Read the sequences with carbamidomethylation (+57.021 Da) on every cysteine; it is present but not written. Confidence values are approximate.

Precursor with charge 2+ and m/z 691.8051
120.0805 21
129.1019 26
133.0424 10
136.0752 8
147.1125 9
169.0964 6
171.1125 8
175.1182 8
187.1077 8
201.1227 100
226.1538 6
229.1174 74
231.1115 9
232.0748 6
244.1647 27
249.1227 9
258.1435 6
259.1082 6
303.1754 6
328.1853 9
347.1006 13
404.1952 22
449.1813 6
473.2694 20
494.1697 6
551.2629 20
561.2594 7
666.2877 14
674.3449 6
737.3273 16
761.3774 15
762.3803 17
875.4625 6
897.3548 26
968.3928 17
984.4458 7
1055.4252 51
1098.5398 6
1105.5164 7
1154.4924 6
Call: DLVSACADFCPK
Reliability: 0.99
Lower-ranked matches: none in contention
Mods: only the fixed ones
Formula: C58H91N15O20S2
Monoisotopic mass: 1381.6006 Da
Mass error: -3.6 ppm
Bond coverage: 10 of 11
Precursor neutral mass: 1381.596 Da
Residues whose order the peaks leave open: D1-L2
Labelled peaks: {"a2": 201.1227, "b2": 229.1174, "y9": 1055.4252, "y2": 244.1647, "y1-18": 129.1019, "y7": 897.3548, "y3": 404.1952, "F immonium": 120.0805, "y4": 551.2629, "y8": 968.3928, "y6": 737.3273, "y5": 666.2877, "internal-CAD": 347.1006, "C(cam) immonium": 133.0424, "y1": 147.1125, "b3": 328.1853, "internal-VS": 187.1077, "internal-VSA": 258.1435, "y10": 1154.4924, "y7^2": 449.1813, "internal-AC": 232.0748, "internal-VS-18": 169.0964, "internal-CADF": 494.1697, "y2-18": 226.1538}

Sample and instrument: Origin (species): Mytilus edulis. Sample conditions: material: digestive gland mitochondria; extract: phosphoprotein enrichment; treatment: normoxic control. Proteins were digested with trypsin. The mass spectrometer used for acquisition was Q Exactive.